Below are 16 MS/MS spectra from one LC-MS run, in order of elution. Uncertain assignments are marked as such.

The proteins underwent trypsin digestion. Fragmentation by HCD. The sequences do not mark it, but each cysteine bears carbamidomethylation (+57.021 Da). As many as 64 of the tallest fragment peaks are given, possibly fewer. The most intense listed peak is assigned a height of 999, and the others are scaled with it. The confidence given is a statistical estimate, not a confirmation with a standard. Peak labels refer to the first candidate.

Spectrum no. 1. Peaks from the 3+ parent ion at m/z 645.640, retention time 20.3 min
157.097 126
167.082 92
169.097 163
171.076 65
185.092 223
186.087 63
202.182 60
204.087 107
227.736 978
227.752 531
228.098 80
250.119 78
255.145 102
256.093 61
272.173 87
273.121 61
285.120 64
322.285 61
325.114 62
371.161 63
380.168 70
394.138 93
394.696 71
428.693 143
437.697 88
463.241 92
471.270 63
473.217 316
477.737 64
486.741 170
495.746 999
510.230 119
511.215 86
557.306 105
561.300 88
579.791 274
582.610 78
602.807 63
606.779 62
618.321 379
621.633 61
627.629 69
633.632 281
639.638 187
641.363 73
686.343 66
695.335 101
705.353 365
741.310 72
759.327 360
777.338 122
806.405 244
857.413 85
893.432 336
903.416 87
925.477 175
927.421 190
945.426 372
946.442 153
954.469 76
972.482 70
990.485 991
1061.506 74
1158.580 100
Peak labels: internal SP-CO = 157.097; internal SP-H2O = 167.082; internal PA = 169.097; internal SP = 185.092; b2 = 186.087; y2-NH3 = 255.145; b3-NH3 = 256.093; y2 = 272.173; b3 = 273.121; y8-H2O 2+ = 394.696; y10-H2O 2+ = 486.741; y10 2+ = 495.746; y5 = 561.300; y12 2+ = 579.791; y6 = 618.321; p-H2O 3+ = 639.638; y15 2+ = 695.335; y7 = 705.353; b9-H2O = 759.327; b9 = 777.338; y8 = 806.405; y9 = 893.432; b11-H2O = 927.421; b11 = 945.426; y10-H2O = 972.482; y10 = 990.485; y12 = 1158.580
Sequence: QGSSSVSGSPAPSTSGTSTPR
Estimated probability: 99%
Not ruled out: none in contention
Explained intensity: 57%

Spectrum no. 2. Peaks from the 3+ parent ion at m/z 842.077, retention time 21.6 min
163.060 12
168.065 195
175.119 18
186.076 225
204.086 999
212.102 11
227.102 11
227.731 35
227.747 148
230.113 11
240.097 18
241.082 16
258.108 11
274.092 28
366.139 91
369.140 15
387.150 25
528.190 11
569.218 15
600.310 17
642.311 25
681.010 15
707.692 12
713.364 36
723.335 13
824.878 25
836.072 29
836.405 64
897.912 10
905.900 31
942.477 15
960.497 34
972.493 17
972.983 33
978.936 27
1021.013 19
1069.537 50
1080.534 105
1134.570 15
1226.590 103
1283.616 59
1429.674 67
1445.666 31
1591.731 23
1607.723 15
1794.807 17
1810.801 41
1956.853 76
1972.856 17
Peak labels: a2 = 230.113; b2-H2O = 240.097; b2-NH3 = 241.082; b2 = 258.108; b3-H2O = 369.140; b3 = 387.150; y6 = 600.310; y22 3+ = 713.364; p-H2O 3+ = 836.072; p-NH3 3+ = 836.405; y20 2+ = 972.493; y21 2+ = 1021.013; y22 2+ = 1069.537
Sequence: QEEPPPGPQRPDQPASAAAGPGNQK
Estimated probability: 60%
Not ruled out: none in contention

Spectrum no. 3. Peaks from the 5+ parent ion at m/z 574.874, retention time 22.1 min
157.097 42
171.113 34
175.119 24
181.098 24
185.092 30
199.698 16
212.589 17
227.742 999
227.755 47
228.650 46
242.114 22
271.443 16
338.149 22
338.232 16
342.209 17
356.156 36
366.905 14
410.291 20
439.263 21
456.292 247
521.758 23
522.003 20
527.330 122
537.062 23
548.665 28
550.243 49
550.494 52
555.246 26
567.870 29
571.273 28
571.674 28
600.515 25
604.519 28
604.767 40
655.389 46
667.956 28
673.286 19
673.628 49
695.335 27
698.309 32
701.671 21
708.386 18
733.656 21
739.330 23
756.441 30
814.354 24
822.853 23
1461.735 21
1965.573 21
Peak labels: y1 = 175.119; y4 2+ = 228.650; internal GPS = 242.114; b5-H2O = 338.149; y3-NH3 = 342.209; b5 = 356.156; y4-NH3 = 439.263; y4 = 456.292; y5 = 527.330; p-H2O 5+ = 571.273; y6 = 655.389; b24 3+ = 673.286; b9 = 698.309; b26 3+ = 739.330; y7 = 756.441
Sequence: GGGPSPTSGAPSPSHHSSSGGSSGPTQAPALR
Estimated probability: 90%
Not ruled out: none in contention
Explained intensity: 28%

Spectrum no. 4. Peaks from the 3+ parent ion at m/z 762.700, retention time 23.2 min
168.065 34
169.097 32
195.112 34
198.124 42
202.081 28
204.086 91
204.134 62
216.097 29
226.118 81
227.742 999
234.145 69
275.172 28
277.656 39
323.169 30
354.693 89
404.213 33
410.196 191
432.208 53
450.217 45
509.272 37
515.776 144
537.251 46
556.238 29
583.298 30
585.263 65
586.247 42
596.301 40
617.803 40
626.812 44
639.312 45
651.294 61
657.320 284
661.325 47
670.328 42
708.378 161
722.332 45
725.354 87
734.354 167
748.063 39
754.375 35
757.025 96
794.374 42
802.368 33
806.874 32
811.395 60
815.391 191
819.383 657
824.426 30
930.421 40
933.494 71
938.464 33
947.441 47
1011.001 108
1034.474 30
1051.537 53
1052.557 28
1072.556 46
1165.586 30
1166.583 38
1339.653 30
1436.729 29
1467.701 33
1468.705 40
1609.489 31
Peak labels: internal PA = 169.097; internal PP = 195.112; b2-H2O = 198.124; internal NS = 202.081; internal SQ = 216.097; internal PQ = 226.118; y2 = 234.145; internal PQP = 323.169; a4 = 404.213; y8 2+ = 410.196; b4 = 432.208; y4 = 450.217; internal PPSLN = 509.272; y5 = 537.251; b11 2+ = 583.298; internal PANSTD = 586.247; internal PPSLNS = 596.301; b12-H2O 2+ = 617.803; b12 2+ = 626.812; b6-H2O = 639.312; y6 = 651.294; b6 = 657.320; b13-H2O 2+ = 661.325; b13 2+ = 670.328; y7 = 722.332; b14-H2O 2+ = 725.354; b14 2+ = 734.354; b7 = 754.375; p-NH3 3+ = 757.025; y16-NH3 2+ = 806.874; y16 2+ = 815.391; y8 = 819.383; y9-NH3 = 930.421; b9 = 938.464; y9 = 947.441; y10 = 1034.474; b10 = 1051.537; b11 = 1165.586; b11 M+1 = 1166.583; b13 = 1339.653; b14 = 1467.701; b14 M+1 = 1468.705
Sequence: KSDTPQPPSLNSSQPANSTDSK
Estimated probability: 99%
Not ruled out: none in contention
Explained intensity: 58%

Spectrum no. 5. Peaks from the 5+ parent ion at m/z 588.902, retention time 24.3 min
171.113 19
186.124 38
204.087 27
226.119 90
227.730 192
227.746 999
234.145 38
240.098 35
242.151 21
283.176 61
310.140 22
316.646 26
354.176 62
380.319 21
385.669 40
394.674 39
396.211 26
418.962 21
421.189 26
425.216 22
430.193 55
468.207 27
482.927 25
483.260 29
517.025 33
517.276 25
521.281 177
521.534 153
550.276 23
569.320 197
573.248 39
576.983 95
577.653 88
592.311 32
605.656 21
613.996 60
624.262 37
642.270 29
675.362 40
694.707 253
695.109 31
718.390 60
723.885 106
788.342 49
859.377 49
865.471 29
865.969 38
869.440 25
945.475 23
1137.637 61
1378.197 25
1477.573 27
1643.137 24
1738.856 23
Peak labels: y2 = 234.145; b2-H2O = 240.098; y5-H2O 2+ = 242.151; internal PGK = 283.176; internal PPD = 310.140; internal PQQ = 354.176; internal QAPQ = 425.216; b4-H2O = 468.207; y14 3+ = 482.927; y14 3+ M+1 = 483.260; y11 2+ = 569.320; b5 = 573.248; y17 3+ = 576.983; internal PGKPPD = 592.311; b6-H2O = 642.270; y13 2+ = 675.362; y20 3+ = 694.707; y21 3+ = 718.390; y14 2+ = 723.885; b7 = 788.342; b8 = 859.377; y11 = 1137.637
Sequence: QELDSSQAPQQPGKPPDPGRPTQPGLSK
Estimated probability: 90%
Not ruled out: none in contention
Explained intensity: 35%

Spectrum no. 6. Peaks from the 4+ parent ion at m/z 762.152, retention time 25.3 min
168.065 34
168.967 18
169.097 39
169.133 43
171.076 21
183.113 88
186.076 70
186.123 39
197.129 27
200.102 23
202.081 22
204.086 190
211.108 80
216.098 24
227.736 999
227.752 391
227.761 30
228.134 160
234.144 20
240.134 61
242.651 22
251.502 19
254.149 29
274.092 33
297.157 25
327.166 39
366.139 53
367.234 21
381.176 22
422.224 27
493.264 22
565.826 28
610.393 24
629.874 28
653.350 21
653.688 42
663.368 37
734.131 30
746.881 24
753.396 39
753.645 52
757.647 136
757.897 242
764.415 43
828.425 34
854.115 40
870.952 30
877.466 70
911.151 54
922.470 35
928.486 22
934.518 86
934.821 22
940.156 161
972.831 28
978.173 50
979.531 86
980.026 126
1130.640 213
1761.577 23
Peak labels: b2-NH3 = 211.108; b2 = 228.134; y2 = 234.144; internal PAA = 240.134; internal PVG = 254.149; b3-H2O = 297.157; internal PAAS = 327.166; internal PVGL = 367.234; y4 = 422.224; y5 = 493.264; y12 2+ = 565.826; y13 2+ = 629.874; y21 3+ = 653.350; y21 3+ M+1 = 653.688; y7 = 663.368; p-H2O 4+ = 757.647; p-NH3 4+ = 757.897; y8 = 764.415; y28 3+ = 877.466; y29 3+ = 911.151; y10 = 934.518; y30 3+ = 940.156; y31 3+ = 978.173; y21 2+ = 979.531; y21 2+ M+1 = 980.026; y12 = 1130.640
Sequence: LNSTAQNSSGKPAASSASQKPVGLTGLATSSK
Estimated probability: 90%
Not ruled out: none in contention
Explained intensity: 42%

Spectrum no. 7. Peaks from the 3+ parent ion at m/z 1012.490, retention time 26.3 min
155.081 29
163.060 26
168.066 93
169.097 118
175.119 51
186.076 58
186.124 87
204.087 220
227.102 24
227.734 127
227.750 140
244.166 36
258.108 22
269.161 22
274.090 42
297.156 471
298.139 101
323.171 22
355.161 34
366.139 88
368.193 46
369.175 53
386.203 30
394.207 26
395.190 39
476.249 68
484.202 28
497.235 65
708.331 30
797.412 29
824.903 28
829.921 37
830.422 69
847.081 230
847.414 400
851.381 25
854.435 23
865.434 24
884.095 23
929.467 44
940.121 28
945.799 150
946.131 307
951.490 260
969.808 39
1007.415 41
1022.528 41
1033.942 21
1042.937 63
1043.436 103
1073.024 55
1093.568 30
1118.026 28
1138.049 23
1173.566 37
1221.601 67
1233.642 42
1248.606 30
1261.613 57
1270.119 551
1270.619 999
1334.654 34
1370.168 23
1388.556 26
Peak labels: y1 = 175.119; b3 = 298.139; b4 = 369.175; b5 = 497.235; y17 2+ = 829.921; y7-H2O = 830.422; y18 2+ = 865.434; y20 2+ = 929.467; y30 3+ = 945.799; y30 3+ M+1 = 946.131; y23 2+ = 1073.024; y26 2+ = 1221.601; y27-NH3 2+ = 1261.613; y27 2+ = 1270.119; y27 2+ M+1 = 1270.619
Sequence: (ac)-SAPAQPPAEGTEGAAPGGGPPGPPPNTTSNRR
Estimated probability: 90%
Not ruled out: none in contention
Explained intensity: 43%

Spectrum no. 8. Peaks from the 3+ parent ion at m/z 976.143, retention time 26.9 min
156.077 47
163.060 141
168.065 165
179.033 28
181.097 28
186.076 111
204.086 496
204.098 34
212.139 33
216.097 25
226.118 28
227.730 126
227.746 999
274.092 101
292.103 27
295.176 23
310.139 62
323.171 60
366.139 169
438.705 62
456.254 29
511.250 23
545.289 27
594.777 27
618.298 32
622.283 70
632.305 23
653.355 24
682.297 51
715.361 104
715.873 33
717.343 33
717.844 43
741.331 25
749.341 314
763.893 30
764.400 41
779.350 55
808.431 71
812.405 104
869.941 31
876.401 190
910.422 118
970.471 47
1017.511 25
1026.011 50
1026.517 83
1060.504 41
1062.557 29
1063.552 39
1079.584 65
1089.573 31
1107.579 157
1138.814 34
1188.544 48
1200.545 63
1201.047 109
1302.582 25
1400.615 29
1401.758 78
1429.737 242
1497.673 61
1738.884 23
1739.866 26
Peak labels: y1 = 156.077; internal PPD = 310.139; internal PPQ = 323.171; y8 2+ = 438.705; b4 = 456.254; b11-H2O 2+ = 545.289; y11 2+ = 594.777; y6-CH4SO = 618.298; internal PPDPSQ = 622.283; internal PPQPPD = 632.305; y6 = 682.297; y14-CH4SO 2+ = 717.343; y14-CH4SO 2+ M+1 = 717.844; y14 2+ = 749.341; b15 2+ = 763.893; b15 2+ M+1 = 764.400; y7 = 779.350; b8 = 808.431; y8-CH4SO = 812.405; b17 2+ = 869.941; y8 = 876.401; y17 2+ = 910.422; p-NH3 3+ = 970.471; b20 2+ = 1026.011; b20 2+ M+1 = 1026.517; a11 = 1079.584; b11-H2O = 1089.573; b11 = 1107.579; y11 = 1188.544; y13 = 1400.615; b14 = 1429.737; y14 = 1497.673; b17 = 1738.884
Sequence: RPTTPGPTPTTPPQPPDPSQPPPGPM(ox)QH
Estimated probability: 90%
Not ruled out: none in contention
Explained intensity: 42%

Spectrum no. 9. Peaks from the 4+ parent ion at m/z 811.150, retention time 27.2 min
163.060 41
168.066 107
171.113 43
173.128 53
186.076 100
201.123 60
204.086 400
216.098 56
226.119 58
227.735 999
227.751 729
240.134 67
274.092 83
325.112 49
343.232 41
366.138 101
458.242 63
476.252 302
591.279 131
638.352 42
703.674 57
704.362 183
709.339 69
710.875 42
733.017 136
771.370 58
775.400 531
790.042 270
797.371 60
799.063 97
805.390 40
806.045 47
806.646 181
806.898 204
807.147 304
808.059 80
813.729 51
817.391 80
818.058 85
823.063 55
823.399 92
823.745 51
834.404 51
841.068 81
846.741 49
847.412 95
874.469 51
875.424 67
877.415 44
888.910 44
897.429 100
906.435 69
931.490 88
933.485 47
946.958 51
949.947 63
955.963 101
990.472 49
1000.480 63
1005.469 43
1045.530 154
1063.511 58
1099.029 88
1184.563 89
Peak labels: internal GL = 171.113; a2 = 173.128; b2 = 201.123; internal SQ = 216.098; internal PQ = 226.119; b3-H2O = 240.134; y4-H2O = 458.242; y4 = 476.252; y5 = 591.279; y6 = 704.362; b23 3+ = 709.339; b24 3+ = 733.017; y7 = 775.400; b26 3+ = 790.042; p-H2O 4+ = 806.646; p-NH3 4+ = 806.898; p-NH3 4+ M+1 = 807.147; b27 3+ = 823.063; b27 3+ M+1 = 823.399; b18 2+ = 834.404; b28 3+ = 846.741; y8 = 874.469; b20-H2O 2+ = 897.429; b20 2+ = 906.435; y9 = 931.490; b21-H2O 2+ = 946.958; b21 2+ = 955.963; b22-H2O 2+ = 990.472; y10 = 1045.530; b23 2+ = 1063.511; b24 2+ = 1099.029; b26 2+ = 1184.563
Sequence: VTGLGNGPQHAQGHGQGAGSVSQANGVAIDPTMK
Estimated probability: 90%
Not ruled out: none in contention
Explained intensity: 49%

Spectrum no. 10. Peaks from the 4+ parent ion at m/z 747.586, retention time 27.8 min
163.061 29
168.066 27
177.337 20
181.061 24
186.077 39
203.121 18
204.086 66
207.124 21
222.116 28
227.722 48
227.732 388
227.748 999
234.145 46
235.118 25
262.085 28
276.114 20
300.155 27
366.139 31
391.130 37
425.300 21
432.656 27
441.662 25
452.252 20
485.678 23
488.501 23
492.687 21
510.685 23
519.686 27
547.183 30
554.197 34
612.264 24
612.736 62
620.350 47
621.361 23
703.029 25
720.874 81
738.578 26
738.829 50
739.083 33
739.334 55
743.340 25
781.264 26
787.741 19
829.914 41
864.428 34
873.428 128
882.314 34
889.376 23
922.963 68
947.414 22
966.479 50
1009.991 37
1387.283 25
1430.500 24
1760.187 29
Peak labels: y2 = 234.145; b2 = 262.085; b3 = 391.130; b5-H2O = 547.183; y14 2+ = 720.874; b7 = 781.264; y16 2+ = 829.914; y17-H2O 2+ = 864.428; y17 2+ = 873.428; b8 = 882.314; y18 2+ = 922.963; y19 2+ = 966.479; y20 2+ = 1009.991
Sequence: NM(ox)ESSSETSSSVSSMPHSSSIANLQTASK
Estimated probability: 90%
Not ruled out: none in contention
Explained intensity: 20%

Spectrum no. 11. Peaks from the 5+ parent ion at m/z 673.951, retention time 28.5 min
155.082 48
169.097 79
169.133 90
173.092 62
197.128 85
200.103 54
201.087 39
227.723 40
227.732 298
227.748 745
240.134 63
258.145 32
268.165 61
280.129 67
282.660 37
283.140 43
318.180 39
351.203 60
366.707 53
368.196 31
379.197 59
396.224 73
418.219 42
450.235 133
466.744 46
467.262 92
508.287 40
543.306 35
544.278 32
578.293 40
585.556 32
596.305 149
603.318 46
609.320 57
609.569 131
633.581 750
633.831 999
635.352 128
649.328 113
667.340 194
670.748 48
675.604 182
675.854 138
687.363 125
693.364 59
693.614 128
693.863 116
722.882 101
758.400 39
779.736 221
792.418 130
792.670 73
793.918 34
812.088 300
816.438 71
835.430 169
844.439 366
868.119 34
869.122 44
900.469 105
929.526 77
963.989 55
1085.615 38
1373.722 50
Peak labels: a2 = 173.092; internal AAG = 200.103; b2 = 201.087; internal APA = 240.134; y2-H2O = 258.145; internal APV = 268.165; b3-H2O = 280.129; internal PGQ = 283.140; b4-H2O = 379.197; internal PVAQ = 396.224; b5-H2O = 450.235; internal PVAQA = 467.262; internal PPGQK = 508.287; y10 2+ = 543.306; b6-H2O = 578.293; b6 = 596.305; y5 = 603.318; b7-H2O = 649.328; b7 = 667.340; y14 2+ = 687.363; y15 2+ = 722.882; y16 2+ = 758.400; y25 3+ = 779.736; y17 2+ = 793.918; y26 3+ = 812.088; y7 = 816.438; b9 = 835.430; y27 3+ = 844.439; y28 3+ = 868.119; y29 3+ = 900.469; y8 = 929.526; y21 2+ = 963.989; y10 = 1085.615; y14 = 1373.722
Sequence: EAPVAQAPAPPPGQKPAGDAAAGSGSGVLGRPVMEK
Estimated probability: 90%
Not ruled out: none in contention
Explained intensity: 40%

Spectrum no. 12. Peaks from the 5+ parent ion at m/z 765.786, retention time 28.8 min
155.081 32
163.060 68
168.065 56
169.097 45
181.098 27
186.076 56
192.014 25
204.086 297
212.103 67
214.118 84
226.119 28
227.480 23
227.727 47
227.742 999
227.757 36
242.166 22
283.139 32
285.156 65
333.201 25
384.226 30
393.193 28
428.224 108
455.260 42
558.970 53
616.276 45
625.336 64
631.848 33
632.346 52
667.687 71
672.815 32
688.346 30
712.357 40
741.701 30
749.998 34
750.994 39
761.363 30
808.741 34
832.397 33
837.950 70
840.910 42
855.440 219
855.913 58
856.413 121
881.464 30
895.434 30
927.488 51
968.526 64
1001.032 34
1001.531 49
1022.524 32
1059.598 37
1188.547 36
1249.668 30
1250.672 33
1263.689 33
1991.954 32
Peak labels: a3 = 214.118; y15 3+ = 558.970; y11 2+ = 625.336; y19 3+ = 667.687; y15 2+ = 837.950; y16 2+ = 881.464; y19 2+ = 1001.032; y19 2+ M+1 = 1001.531; y11 = 1249.668; y11 M+1 = 1250.672
Sequence: GSPGSIQGTTCPGTQLGPQPAASPSQLPADQSPHTLRK
Estimated probability: 60%
Not ruled out: none in contention

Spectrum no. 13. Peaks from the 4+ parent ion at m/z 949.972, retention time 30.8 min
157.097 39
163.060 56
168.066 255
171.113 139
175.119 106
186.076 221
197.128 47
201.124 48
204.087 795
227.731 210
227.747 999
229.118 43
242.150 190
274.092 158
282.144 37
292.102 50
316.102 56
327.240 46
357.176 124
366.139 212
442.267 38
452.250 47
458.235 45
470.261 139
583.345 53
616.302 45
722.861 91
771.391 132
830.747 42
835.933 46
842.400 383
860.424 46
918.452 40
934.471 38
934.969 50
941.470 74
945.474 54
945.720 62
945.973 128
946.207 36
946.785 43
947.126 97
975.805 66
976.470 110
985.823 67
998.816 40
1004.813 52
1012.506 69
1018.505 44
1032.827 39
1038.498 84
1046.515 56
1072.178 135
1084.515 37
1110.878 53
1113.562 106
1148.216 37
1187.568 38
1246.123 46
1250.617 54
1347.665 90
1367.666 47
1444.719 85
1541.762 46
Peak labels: b2 = 171.113; y1 = 175.119; b3 = 242.150; internal SPP = 282.144; internal GALD = 357.176; a5 = 442.267; b5-H2O = 452.250; y4 = 458.235; b5 = 470.261; b6 = 583.345; y6 = 616.302; y14 2+ = 722.861; y15 2+ = 771.391; y25 3+ = 830.747; y8 = 842.400; y19 2+ = 934.471; y19 2+ M+1 = 934.969; y9 = 941.470; p-H2O 4+ = 945.474; p-NH3 4+ = 945.720; p-NH3 4+ M+1 = 945.973; y29 3+ = 946.785; y29 3+ M+1 = 947.126; y30 3+ = 975.805; b31 3+ = 985.823; y31 3+ = 1004.813; y10 = 1012.506; y32 3+ = 1038.498; y21 2+ = 1046.515; y33 3+ = 1072.178; y11 = 1113.562; y35 3+ = 1148.216; y12 = 1250.617; y13 = 1347.665; y28-NH3 2+ = 1367.666; y14 = 1444.719; y15 = 1541.762
Sequence: IGALDLTTSSSSSSPTTVHSPAASPPPHTAVPESAPADR
Estimated probability: 99%
Not ruled out: none in contention
Explained intensity: 45%

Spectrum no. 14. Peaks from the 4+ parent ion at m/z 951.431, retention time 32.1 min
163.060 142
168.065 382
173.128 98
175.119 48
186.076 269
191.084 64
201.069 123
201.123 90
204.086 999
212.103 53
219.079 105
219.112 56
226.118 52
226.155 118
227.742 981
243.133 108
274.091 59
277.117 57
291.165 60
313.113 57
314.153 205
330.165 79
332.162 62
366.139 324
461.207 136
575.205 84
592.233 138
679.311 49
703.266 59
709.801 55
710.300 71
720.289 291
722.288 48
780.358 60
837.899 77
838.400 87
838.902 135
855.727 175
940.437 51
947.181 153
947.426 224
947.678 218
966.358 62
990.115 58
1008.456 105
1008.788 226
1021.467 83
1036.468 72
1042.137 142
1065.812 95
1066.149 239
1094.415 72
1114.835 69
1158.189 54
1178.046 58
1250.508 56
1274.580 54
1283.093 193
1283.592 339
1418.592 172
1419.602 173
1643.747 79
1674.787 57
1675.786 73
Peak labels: y1 = 175.119; a2 = 191.084; b2-H2O = 201.069; b2 = 219.079; internal PAG = 226.118; b3-H2O = 314.153; internal SLE = 330.165; b3 = 332.162; b4 = 461.207; y4-NH3 = 575.205; y4 = 592.233; b6 = 679.311; y5-NH3 = 703.266; y12 2+ = 709.801; y12 2+ M+1 = 710.300; y5 = 720.289; b7 = 780.358; y24 3+ = 855.727; p-NH3 4+ = 947.181; p-NH3 4+ M+1 = 947.426; p-NH3 4+ M+2 = 947.678; y7 = 966.358; y29 3+ = 1008.456; y29 3+ M+1 = 1008.788; y30 3+ = 1042.137; y31 3+ = 1065.812; y31 3+ M+1 = 1066.149; y8 = 1094.415; y32 3+ = 1114.835; y10 = 1250.508; y24-NH3 2+ = 1274.580; y24 2+ = 1283.093; y24 2+ M+1 = 1283.592; y12 = 1418.592; y12 M+1 = 1419.602; y14 = 1643.747
Sequence: MSLEFATGDGTQPNGGLSHTGTPKPAGVQMDQPCCR
Estimated probability: 90%
Not ruled out: none in contention
Explained intensity: 49%

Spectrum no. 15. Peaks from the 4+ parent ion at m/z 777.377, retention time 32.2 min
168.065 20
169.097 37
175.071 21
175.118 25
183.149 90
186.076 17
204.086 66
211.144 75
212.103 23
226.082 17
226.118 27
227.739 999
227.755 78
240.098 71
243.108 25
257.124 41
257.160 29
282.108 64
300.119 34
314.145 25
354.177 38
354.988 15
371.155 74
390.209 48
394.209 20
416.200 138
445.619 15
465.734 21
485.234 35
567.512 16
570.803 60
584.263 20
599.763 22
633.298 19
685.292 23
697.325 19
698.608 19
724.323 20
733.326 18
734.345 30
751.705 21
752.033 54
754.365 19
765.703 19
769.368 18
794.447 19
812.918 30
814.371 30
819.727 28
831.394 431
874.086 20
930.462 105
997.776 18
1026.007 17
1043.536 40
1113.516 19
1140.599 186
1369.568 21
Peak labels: a2 = 175.071; y1 = 175.118; b3-H2O = 282.108; b3 = 300.119; internal PQQ = 354.177; b4 = 371.155; y3 = 390.209; internal PAPQ = 394.209; y7 2+ = 416.200; y8 2+ = 465.734; internal VEQQ = 485.234; y10 2+ = 570.803; y5 = 633.298; internal PQQQTN = 697.325; b7 = 724.323; y6 = 734.345; y14 2+ = 812.918; y7-NH3 = 814.371; y7 = 831.394; y8 = 930.462; y9 = 1043.536; y10 = 1140.599; b14 = 1369.568
Sequence: DSPAPQQQTNMGGGIVEQQPIVPTQDSQR
Estimated probability: 90%
Not ruled out: none in contention
Explained intensity: 42%

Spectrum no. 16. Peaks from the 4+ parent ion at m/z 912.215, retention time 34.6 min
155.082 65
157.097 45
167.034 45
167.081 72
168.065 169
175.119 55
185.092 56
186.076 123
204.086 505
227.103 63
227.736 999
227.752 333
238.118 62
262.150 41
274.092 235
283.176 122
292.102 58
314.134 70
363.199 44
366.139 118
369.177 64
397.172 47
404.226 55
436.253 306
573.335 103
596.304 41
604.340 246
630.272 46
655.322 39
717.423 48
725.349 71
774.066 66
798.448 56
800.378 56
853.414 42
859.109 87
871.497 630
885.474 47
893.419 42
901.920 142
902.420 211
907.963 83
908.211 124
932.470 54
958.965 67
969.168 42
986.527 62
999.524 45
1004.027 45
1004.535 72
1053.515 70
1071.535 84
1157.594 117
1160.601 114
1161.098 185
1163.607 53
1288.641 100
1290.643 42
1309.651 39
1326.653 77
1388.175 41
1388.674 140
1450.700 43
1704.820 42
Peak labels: y1 = 175.119; internal PGK = 283.176; internal PES = 314.134; b4-H2O = 397.172; y3 = 404.226; y8 2+ = 436.253; internal PESPGK = 596.304; y5 = 604.340; b6 = 630.272; y6 = 717.423; b7-H2O = 725.349; y23 3+ = 774.066; b8 = 800.378; y26 3+ = 859.109; y8 = 871.497; p-NH3 4+ = 907.963; p-NH3 4+ M+1 = 908.211; y9 = 986.527; y20 2+ = 1004.027; y20 2+ M+1 = 1004.535; b11-H2O = 1053.515; b11 = 1071.535; y11 = 1157.594; y23 2+ = 1160.601; y23 2+ M+1 = 1161.098; b14 = 1326.653; b29 2+ = 1388.175
Sequence: EEGVSQLGLGTPSAPESPGKPVSGVQGNDPGISLTQR
Estimated probability: 90%
Not ruled out: none in contention
Explained intensity: 40%
Looks chimeric with: QTSSSVDIIPGSCISSNNSPQPLTSR (3+, m/z 911.44): y2 = 262.150; y3 = 363.199; y5 = 573.335; y7 = 798.448; y8 = 885.474; y9 = 999.524